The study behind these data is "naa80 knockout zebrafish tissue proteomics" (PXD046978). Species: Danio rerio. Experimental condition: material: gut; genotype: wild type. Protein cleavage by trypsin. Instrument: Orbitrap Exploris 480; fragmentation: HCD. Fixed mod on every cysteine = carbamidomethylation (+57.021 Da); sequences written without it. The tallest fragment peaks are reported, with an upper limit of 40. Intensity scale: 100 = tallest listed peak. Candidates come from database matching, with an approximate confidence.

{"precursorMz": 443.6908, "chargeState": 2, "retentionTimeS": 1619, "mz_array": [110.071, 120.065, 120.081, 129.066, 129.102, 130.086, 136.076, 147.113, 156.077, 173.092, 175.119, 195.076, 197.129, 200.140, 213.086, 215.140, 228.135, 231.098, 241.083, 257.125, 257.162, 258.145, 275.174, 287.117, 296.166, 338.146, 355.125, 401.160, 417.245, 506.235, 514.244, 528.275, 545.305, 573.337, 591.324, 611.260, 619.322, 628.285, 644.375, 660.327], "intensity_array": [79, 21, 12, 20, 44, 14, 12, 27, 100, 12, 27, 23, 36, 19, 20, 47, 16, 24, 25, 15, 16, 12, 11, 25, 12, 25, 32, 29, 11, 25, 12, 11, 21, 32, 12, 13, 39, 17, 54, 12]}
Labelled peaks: 156.077: y1 | 110.071: imm H | 355.125: b3-H2O | 401.160: y3 | 241.083: b2-H2O | 287.117: y2 | 231.098: a2 | 628.285: y5 | 611.260: y5-NH3 | 514.244: y4
Match: EENLNMH, probability 0.99
Theoretical neutral mass: 885.3651 Da; Error: +2.2 ppm; Intensity explained: 35%; Bond coverage: 5 of 6; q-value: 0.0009; Protein: Tropomyosin 2 (beta) (tpm2, A0A0R4IM99); Residues: 265-271; Taxon: Danio rerio; Neutral mass: 885.367 Da; Termini: one end was not made by the enzyme; Order not fixed by the main ion series: none